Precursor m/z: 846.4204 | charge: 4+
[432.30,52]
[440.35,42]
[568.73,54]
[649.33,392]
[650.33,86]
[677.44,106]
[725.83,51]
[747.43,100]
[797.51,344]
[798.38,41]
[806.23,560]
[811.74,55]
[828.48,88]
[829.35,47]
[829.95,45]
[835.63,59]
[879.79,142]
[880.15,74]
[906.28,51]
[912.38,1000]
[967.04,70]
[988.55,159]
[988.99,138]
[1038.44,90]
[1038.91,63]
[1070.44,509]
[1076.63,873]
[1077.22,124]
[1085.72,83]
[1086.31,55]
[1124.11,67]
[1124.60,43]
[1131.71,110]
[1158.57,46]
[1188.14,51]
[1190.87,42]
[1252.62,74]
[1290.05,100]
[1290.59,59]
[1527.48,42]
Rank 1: [TMTpro]-DSGLWQLSVPYRPEQGESERDFTPER
ID confidence: probable, 90%
Other contenders: n/a
Theoretical neutral mass: 3381.6550 Da
Precursor error: -0.8 ppm
Share of listed intensity explained: 59%
Cleavages seen: 7 of 25
From protein: Monooxygenase (KY5_6676, A0A291QJQ1)
Protein's organism: Streptomyces formicae
Neutral mass: 3381.652 Da
Stretches of unproven order: S2-L4, W5-V9, P10-E14, Q15-E17, S18-D21, F22-E25
Fragment assignments:
[432.30,52] none
[440.35,42] none
[568.73,54] y9++
[649.33,392] y5+
[650.33,86] y5+ isotope
[677.44,106] b4+
[725.83,51] none
[747.43,100] y6-NH3+
[797.51,344] none
[798.38,41] none
[806.23,560] none
[811.74,55] none
[828.48,88] none
[829.35,47] none
[829.95,45] y14-H2O++
[835.63,59] none
[879.79,142] none
[880.15,74] none
[906.28,51] none
[912.38,1000] b21+++
[967.04,70] b14++
[988.55,159] y25+++
[988.99,138] none
[1038.44,90] y17-NH3++ or y17-H2O++
[1038.91,63] none
[1070.44,509] b25+++
[1076.63,873] a7+
[1077.22,124] none
[1085.72,83] none
[1086.31,55] none
[1124.11,67] b17++
[1124.60,43] none
[1131.71,110] none
[1158.57,46] b18-H2O++
[1188.14,51] none
[1190.87,42] none
[1252.62,74] none
[1290.05,100] none
[1290.59,59] b9+
[1527.48,42] none

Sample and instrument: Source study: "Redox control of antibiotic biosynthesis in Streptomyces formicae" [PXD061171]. Species: Streptomyces formicae. Proteolysis: trypsin. The peptide ions were fragmented by CID; the mass spectrometer was Orbitrap Eclipse. Fragment masses are of low resolution, good to about 0.5 m/z.